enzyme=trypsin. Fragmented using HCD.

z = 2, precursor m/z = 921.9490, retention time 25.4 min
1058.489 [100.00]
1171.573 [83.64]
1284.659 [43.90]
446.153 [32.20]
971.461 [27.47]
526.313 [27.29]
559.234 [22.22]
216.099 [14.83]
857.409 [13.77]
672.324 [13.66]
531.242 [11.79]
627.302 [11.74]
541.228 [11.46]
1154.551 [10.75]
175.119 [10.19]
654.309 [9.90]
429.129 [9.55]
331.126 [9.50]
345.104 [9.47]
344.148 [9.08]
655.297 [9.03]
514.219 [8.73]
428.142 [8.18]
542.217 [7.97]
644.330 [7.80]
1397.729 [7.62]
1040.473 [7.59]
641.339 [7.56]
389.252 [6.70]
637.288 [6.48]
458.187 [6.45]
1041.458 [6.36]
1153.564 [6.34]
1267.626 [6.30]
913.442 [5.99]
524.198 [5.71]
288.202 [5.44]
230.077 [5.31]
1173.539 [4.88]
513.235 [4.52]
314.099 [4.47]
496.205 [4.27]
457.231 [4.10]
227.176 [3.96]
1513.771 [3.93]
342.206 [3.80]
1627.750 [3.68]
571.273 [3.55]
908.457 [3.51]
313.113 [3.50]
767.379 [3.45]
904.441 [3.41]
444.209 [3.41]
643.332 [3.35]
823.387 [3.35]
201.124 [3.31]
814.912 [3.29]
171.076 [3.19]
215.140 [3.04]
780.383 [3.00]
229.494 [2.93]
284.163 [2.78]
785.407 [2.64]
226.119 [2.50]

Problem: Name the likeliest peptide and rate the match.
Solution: TNDDLLLSNSEDHTIR - 99%

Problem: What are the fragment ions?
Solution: 175.119 y1; 201.124 internal LS; 215.140 internal TI; 216.099 b2; 227.176 internal LL; 230.077 internal ND; 288.202 y2; 313.113 b3-H2O; 314.099 b3-NH3; 331.126 b3; 344.148 internal DDL; 345.104 internal NDD; 389.252 y3; 428.142 b4-H2O; 429.129 b4-NH3; 446.153 b4; 457.231 internal DDLL; 458.187 internal NDDL; 526.313 y4; 531.242 a5; 541.228 b5-H2O; 559.234 b5; 641.339 y5; 644.330 a6; 654.309 b6-H2O; 655.297 b6-NH3; 672.324 b6; 785.407 b7; 857.409 y7; 913.442 p-NH3^2+; 971.461 y8; 1040.473 y9-H2O; 1041.458 y9-NH3; 1058.489 y9; 1153.564 y10-H2O; 1154.551 y10-NH3; 1171.573 y10; 1267.626 y11-NH3; 1284.659 y11; 1397.729 y12

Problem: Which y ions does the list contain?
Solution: y1, y2, y3, y4, y5, y7, y8, y9, y10, y11 and y12.

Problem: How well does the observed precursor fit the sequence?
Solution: Calculated m/z: 921.9450; error: +4.3 ppm.